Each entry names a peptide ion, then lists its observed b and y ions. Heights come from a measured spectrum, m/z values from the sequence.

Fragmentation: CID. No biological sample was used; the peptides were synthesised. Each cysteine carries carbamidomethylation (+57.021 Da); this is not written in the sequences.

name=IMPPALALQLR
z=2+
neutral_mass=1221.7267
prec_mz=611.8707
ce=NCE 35
质荷比	相对强度	归属
175.119	0.001	y1
245.132	0.012	b2
288.203	0.001	y2
342.185	0.003	b3
357.237	0.001	y6^2+
392.756	0.001	y7^2+
416.262	0.003	y3
439.237	0.001	b4
441.282	0.001	y8^2+
489.808	1.000	y9^2+
510.274	0.002	b5
529.346	0.004	y4
555.329	0.009	y10^2+
600.383	0.005	y5
623.359	0.003	b6
694.396	0.003	b7
713.467	0.002	y6
784.504	0.001	y7
807.480	0.002	b8
881.557	0.010	y8
935.538	0.002	b9
978.609	0.055	y9
1048.622	0.001	b10
1109.650	0.001	y10
END

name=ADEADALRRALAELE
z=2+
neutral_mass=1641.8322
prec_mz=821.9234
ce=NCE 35
质荷比	相对强度	归属
261.145	0.011	y2
316.114	0.005	b3
387.151	0.003	b4
390.187	0.003	y3
401.227	0.001	y7^2+
421.704	0.001	b8^2+
461.224	0.007	y4
479.277	0.005	y8^2+
499.754	0.012	b9^2+
502.178	0.004	b5
535.273	0.020	b10^2+
535.819	0.020	y9^2+
571.338	0.575	y10^2+
573.215	0.005	b6
574.308	0.007	y5
591.815	0.026	b11^2+
627.333	0.041	b12^2+
628.852	0.027	y11^2+
645.345	0.003	y6
664.370	0.208	y12^2+
686.299	0.003	b7
691.855	0.145	b13^2+
728.891	1.000	y13^2+
748.397	0.088	b14^2+
786.405	0.008	y14^2+
801.446	0.025	y7
842.400	0.015	b8
957.548	0.007	y8
998.501	0.010	b9
1069.538	0.003	b10
1070.632	0.003	y9
1141.669	0.003	y10
1182.623	0.004	b11
1253.660	0.001	b12
1256.696	0.001	y11
1327.733	0.001	y12
1382.702	0.001	b13
1456.775	0.001	y13
1495.786	0.001	b14
1571.802	0.001	y14
END

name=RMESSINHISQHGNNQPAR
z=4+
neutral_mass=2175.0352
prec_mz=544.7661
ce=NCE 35
质荷比	相对强度	归属
172.108	0.018	y3^2+
175.119	0.130	y1
209.099	0.007	b3^2+
236.137	0.012	y4^2+
246.156	0.056	y2
288.149	0.024	b2
293.159	0.024	y5^2+
296.131	0.022	b5^2+
319.152	0.008	b8^3+
341.169	0.008	y9^3+
343.209	0.693	y3
350.180	0.011	y6^2+
352.673	0.018	b6^2+
356.847	0.030	b9^3+
370.180	0.078	y10^3+
378.691	0.082	y7^2+
409.695	0.010	b7^2+
417.191	0.111	b3
428.544	0.017	b11^3+
447.220	0.385	y8^2+
453.561	0.506	y12^3+
471.267	0.216	y4
474.230	0.485	b12^3+
478.224	0.963	b8^2+
491.575	0.332	y13^3+
493.237	0.508	b13^3+
504.223	0.071	b4
511.250	0.056	y9^2+
529.270	0.096	y14^3+
531.251	0.583	b14^3+
534.766	0.169	b9^2+
554.766	0.353	y10^2+
558.280	0.109	y15^3+
569.266	0.459	b15^3+
578.282	0.061	b10^2+
585.310	0.353	y5
587.291	0.184	y16^3+
591.255	0.330	b5
611.308	1.000	y11^2+
630.305	0.048	y17^3+
642.312	0.332	b11^2+
644.303	0.109	b17^3+
673.985	0.040	y18^3+
679.837	0.422	y12^2+
699.353	0.380	y6
704.340	0.365	b6
710.841	0.343	b12^2+
736.859	0.223	y13^2+
739.352	0.168	b13^2+
756.375	0.635	y7
796.373	0.072	b14^2+
818.383	0.514	b7
836.917	0.022	y15^2+
853.395	0.062	b15^2+
880.433	0.015	y16^2+
893.434	0.071	y8
917.424	0.037	b16^2+
944.954	0.005	y17^2+
955.441	0.062	b8
1001.469	0.002	b18^2+
1021.492	0.003	y9
1068.526	0.013	b9
1108.524	0.032	y10
1155.557	0.001	b10
1221.608	0.004	y11
1283.616	0.013	b11
END

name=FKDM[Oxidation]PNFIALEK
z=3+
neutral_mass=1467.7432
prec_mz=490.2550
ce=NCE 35
质荷比	相对强度	归属
147.113	0.013	y1
195.123	0.001	y3^2+
269.620	0.014	b4^2+
276.155	0.100	y2
276.171	0.100	b2
287.184	0.049	y5^2+
318.147	0.013	b5^2+
360.718	0.056	y6^2+
375.168	0.203	b6^2+
389.239	0.125	y3
391.198	0.040	b3
417.740	0.032	y7^2+
448.702	0.313	b7^2+
460.277	1.000	y4
466.266	0.229	y8^2+
505.244	0.086	b8^2+
538.233	0.132	b4
539.784	0.026	y9^2+
540.763	0.041	b9^2+
573.361	0.531	y5
597.297	0.136	y10^2+
597.305	0.136	b10^2+
635.286	0.009	b5
661.345	0.154	y11^2+
661.826	0.154	b11^2+
720.429	0.357	y6
749.329	0.073	b6
834.472	0.025	y7
896.397	0.076	b7
931.525	0.046	y8
1009.481	0.008	b8
1080.518	0.004	b9
END

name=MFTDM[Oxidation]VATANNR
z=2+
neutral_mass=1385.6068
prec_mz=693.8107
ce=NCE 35
质荷比	相对强度	归属
279.116	0.065	b2
289.162	0.099	y2
323.667	0.007	y6^2+
373.201	0.004	y7^2+
380.164	0.051	b3
403.205	0.407	y3
446.719	0.034	y8^2+
474.242	0.524	y4
495.191	0.124	b4
554.756	0.260	y10^2+
575.290	0.885	y5
628.290	0.139	y11^2+
642.226	0.095	b5
646.327	1.000	y6
741.295	0.417	b6
745.395	0.295	y7
812.332	0.437	b7
892.431	0.206	y8
913.379	0.212	b8
984.417	0.244	b9
1007.457	0.190	y9
1098.459	0.081	b10
1108.505	0.352	y10
1212.502	0.057	b11
1255.574	0.017	y11
END

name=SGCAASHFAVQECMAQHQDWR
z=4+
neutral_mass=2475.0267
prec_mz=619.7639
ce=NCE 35
质荷比	相对强度	归属
175.119	0.001	y1
290.472	0.005	y6^3+
302.646	0.008	y4^2+
305.091	0.084	b3
314.151	0.006	y7^3+
336.132	0.010	b7^2+
357.831	0.041	y8^3+
361.198	0.447	y2
371.175	0.020	y5^2+
376.129	0.048	b4
409.666	0.027	b8^2+
411.175	0.033	y9^3+
435.204	0.011	y6^2+
445.185	0.185	b9^2+
447.166	0.036	b5
454.189	0.022	y10^3+
470.723	0.034	y7^2+
476.225	0.027	y3
494.719	0.220	b10^2+
496.875	0.155	y11^3+
529.898	0.216	y12^3+
534.198	0.009	b6
536.243	0.058	y8^2+
553.577	0.016	y13^3+
558.748	0.192	b11^2+
602.600	0.223	y14^3+
604.284	0.049	y4
624.924	0.006	b17^3+
648.286	0.061	y15^3+
667.610	0.005	b18^3+
680.780	0.387	y10^2+
700.976	0.433	y17^3+
703.285	0.038	b13^2+
705.953	0.282	b19^3+
724.655	1.000	y18^3+
741.343	0.032	y5
744.809	0.659	y11^2+
768.805	0.022	b14^2+
794.343	0.313	y12^2+
797.005	0.075	y20^3+
818.325	0.026	b8
829.862	0.065	y13^2+
868.353	0.037	b16^2+
869.401	0.017	y6
889.362	0.217	b9
903.396	0.063	y14^2+
936.882	0.017	b17^2+
940.438	0.011	y7
971.925	0.003	y15^2+
988.431	0.099	b10
1050.960	0.001	y17^2+
1058.425	0.005	b19^2+
1116.489	0.019	b11
1231.510	0.001	y9
1245.532	0.010	b12
END

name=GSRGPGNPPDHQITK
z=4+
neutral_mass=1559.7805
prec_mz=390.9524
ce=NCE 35
质荷比	相对强度	归属
145.061	0.003	b2
147.113	0.013	y1
151.085	0.003	b3^2+
179.595	0.002	b4^2+
181.126	0.001	y3^2+
209.459	0.003	y5^3+
228.122	0.027	b5^2+
245.155	0.015	y4^2+
247.801	0.044	y6^3+
256.632	0.028	b6^2+
280.152	0.006	y7^3+
301.162	0.012	b3
312.503	0.560	y8^3+
313.654	0.122	b7^2+
313.685	0.122	y5^2+
350.517	0.064	y9^3+
358.169	0.065	b11^3+
358.183	0.065	b4
361.245	0.024	y3
362.180	0.073	b8^2+
369.524	0.018	y10^3+
371.198	0.014	y6^2+
400.855	0.013	b12^3+
401.875	0.009	y11^3+
410.707	0.044	b9^2+
419.725	0.324	y7^2+
420.883	0.024	y12^3+
438.550	0.002	b13^3+
455.236	0.026	b5
468.220	1.000	b10^2+
468.251	1.000	y8^2+
472.916	0.085	y13^3+
489.303	0.024	y4
501.927	0.029	y14^3+
512.258	0.124	b6
525.272	0.053	y9^2+
536.750	0.034	b11^2+
553.783	0.045	y10^2+
600.779	0.001	b12^2+
626.300	0.139	b7
626.362	0.139	y5
630.820	0.003	y12^2+
657.321	0.006	b13^2+
707.845	0.002	b14^2+
708.871	0.001	y13^2+
741.389	0.004	y6
752.387	0.001	y14^2+
820.406	0.002	b9
838.442	0.003	y7
935.433	0.001	b10
935.495	0.001	y8
END

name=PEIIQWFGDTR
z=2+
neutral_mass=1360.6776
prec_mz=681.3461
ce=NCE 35
质荷比	相对强度	归属
227.103	0.350	b2
276.167	0.666	y2
298.145	0.003	y5^2+
340.187	0.525	b3
391.185	0.044	y6^2+
391.194	0.044	y3
448.215	0.259	y4
453.271	0.233	b4
455.214	0.009	y7^2+
511.756	0.002	y8^2+
568.298	0.016	y9^2+
581.329	0.276	b5
595.283	0.542	y5
632.820	0.010	y10^2+
767.409	0.259	b6
781.363	1.000	y6
909.421	0.997	y7
914.477	0.201	b7
971.499	0.037	b8
1022.505	0.642	y8
1086.526	0.717	b9
1135.589	0.468	y9
1187.573	0.024	b10
1264.632	0.050	y10
END

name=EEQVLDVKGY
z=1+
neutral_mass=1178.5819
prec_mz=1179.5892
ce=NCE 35
质荷比	相对强度	归属
367.198	0.130	y3
387.151	0.062	b3
466.266	0.321	y4
486.219	0.120	b4
581.293	0.430	y5
599.304	0.157	b5
694.377	0.132	y6
714.330	0.404	b6
793.445	0.126	y7
813.399	1.000	b7
921.504	0.090	y8
941.494	0.053	b8
998.515	0.697	b9
1050.547	0.075	y9
END

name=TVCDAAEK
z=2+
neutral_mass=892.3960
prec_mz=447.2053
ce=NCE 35
质荷比	相对强度	归属
147.113	0.044	y1
201.123	0.298	b2
267.132	0.011	y5^2+
276.155	0.041	y2
347.147	0.083	y6^2+
347.193	0.083	y3
361.154	0.049	b3
396.681	0.034	y7^2+
418.230	0.007	y4
476.181	0.013	b4
533.257	0.091	y5
547.218	0.012	b5
618.255	0.007	b6
693.287	1.000	y6
792.356	0.001	y7
END

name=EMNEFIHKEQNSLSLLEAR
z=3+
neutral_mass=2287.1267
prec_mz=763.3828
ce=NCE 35
质荷比	相对强度	归属
246.156	0.279	y2
261.090	0.017	b2
301.187	0.004	y5^2+
375.133	0.138	b3
375.199	0.138	y3
401.245	0.006	y7^2+
451.197	0.001	b7^2+
488.283	0.318	y4
504.176	0.053	b4
515.245	0.009	b8^2+
565.812	0.014	y10^2+
579.766	0.038	b9^2+
601.367	0.286	y5
630.333	0.023	y11^2+
643.795	0.053	b10^2+
651.244	0.080	b5
688.399	1.000	y6
694.381	0.583	y12^2+
700.817	0.079	b11^2+
744.333	0.108	b12^2+
762.910	0.014	y13^2+
800.875	0.049	b13^2+
801.483	0.444	y7
819.452	0.468	y14^2+
844.391	0.068	b14^2+
888.515	0.282	y8
892.986	0.547	y15^2+
900.933	0.068	b15^2+
901.387	0.149	b7
957.508	0.257	y16^2+
1002.558	0.232	y9
1014.529	0.426	y17^2+
1021.996	0.266	b17^2+
1029.482	0.052	b8
1057.515	0.019	b18^2+
1130.616	0.089	y10
1158.525	0.027	b9
1259.659	0.150	y11
1286.583	0.010	b10
1387.754	0.019	y12
1400.626	0.006	b11
1487.658	0.002	b12
1600.742	0.001	b13
1637.897	0.002	y14
1784.965	0.001	y15
1800.859	0.001	b15
END

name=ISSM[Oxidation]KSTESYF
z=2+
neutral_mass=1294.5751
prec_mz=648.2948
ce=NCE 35
质荷比	相对强度	归属
201.123	0.040	b2
282.147	0.003	b5^2+
288.155	0.009	b3
329.150	0.290	y2
376.186	0.006	b7^2+
416.182	0.145	y3
431.203	0.002	y7^2+
435.191	0.098	b4
440.708	0.020	b8^2+
484.224	0.078	b9^2+
504.721	0.014	y8^2+
545.224	0.063	y4
548.237	0.974	y9^2+
563.286	0.139	b5
565.755	1.000	b10^2+
591.753	0.070	y10^2+
733.304	0.071	y6
751.365	0.110	b7
861.399	0.079	y7
880.408	0.532	b8
967.440	0.465	b9
1008.434	0.031	y8
1095.466	0.184	y9
1130.503	0.256	b10
1182.498	0.063	y10
END

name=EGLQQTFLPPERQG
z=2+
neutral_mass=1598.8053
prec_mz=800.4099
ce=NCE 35
质荷比	相对强度	归属
300.155	0.002	b3
360.199	0.031	y3
428.214	0.008	b4
472.253	0.002	y8^2+
489.242	0.004	y4
556.273	0.012	b5
586.294	0.040	y5
650.836	0.008	y11^2+
657.320	0.012	b6
683.347	1.000	y6
698.865	0.033	b12^2+
707.378	0.009	y12^2+
735.889	0.005	y13^2+
762.894	0.035	b13^2+
796.431	0.011	y7
804.389	0.003	b7
917.473	0.336	b8
943.500	0.043	y8
1014.525	0.013	b9
1044.547	0.042	y9
1111.578	0.002	b10
1172.606	0.021	y10
1240.621	0.019	b11
1300.664	0.002	y11
1396.722	0.011	b12
1413.749	0.001	y12
END